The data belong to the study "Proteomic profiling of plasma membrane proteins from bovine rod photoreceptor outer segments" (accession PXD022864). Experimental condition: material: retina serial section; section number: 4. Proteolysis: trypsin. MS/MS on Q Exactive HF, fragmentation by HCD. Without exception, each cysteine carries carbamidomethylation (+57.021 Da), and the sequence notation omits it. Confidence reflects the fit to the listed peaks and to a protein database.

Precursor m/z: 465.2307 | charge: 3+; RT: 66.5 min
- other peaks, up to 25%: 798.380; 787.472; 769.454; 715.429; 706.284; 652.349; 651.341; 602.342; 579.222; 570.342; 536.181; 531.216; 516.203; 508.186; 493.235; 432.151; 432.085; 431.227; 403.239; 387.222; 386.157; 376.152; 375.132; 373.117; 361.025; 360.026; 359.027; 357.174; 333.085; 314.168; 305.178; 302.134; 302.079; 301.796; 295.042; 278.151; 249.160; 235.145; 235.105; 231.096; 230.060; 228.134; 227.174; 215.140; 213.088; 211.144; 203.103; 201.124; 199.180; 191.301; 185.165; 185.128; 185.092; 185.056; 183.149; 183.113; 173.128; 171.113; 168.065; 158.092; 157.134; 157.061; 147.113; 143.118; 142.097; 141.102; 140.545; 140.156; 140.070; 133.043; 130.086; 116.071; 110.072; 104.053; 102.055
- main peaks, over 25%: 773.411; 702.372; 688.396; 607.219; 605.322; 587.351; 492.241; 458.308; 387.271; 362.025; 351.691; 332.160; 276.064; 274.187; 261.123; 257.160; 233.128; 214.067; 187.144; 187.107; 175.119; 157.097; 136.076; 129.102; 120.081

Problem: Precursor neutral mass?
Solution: In daltons, 1392.670, from (m/z − 1.00728) × 3.

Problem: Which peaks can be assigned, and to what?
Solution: 175.12 is y1+ +R, 274.19 is y2+ +V, 387.27 is y3+ +I, 458.31 is y4+ +A, 587.35 is y5+ +E, 688.40 is y6+ +T, 787.47 is y7+ +V, 276.06 is b2+ +CD, 373.12 is b3+ +P, 536.18 is b4+ +Y, 607.22 is b5+ +A, 706.28 is b6+ +V, 158.09 is y1-NH3+, 257.16 is y2-NH3+, 769.45 is y7-H2O+, 133.04 is a1+, 508.19 is a4+, 579.22 is a5+, 302.13 is int. TEA, 314.17 is int. EAI, 332.16 is int. PYA, 376.15 is int. DPY, 431.23 is int. PYAV, 102.06 is imm E, 136.08 is imm Y

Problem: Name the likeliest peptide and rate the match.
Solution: CDPYAVTEAIVR
Confidence: 0.99

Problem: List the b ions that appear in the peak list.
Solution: b2, b3, b4, b5 and b6.

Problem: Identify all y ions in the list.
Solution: y1, y2, y3, y4, y5, y6 and y7.

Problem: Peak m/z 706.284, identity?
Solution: m/z 706.284, ion b6+, the first 6 residues (CDPYAV), charge 1+.

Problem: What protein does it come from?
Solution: Glutamine synthetase (Glul, P15105, Mus musculus), residues 346 to 357; number of other genes with the same peptide: 1.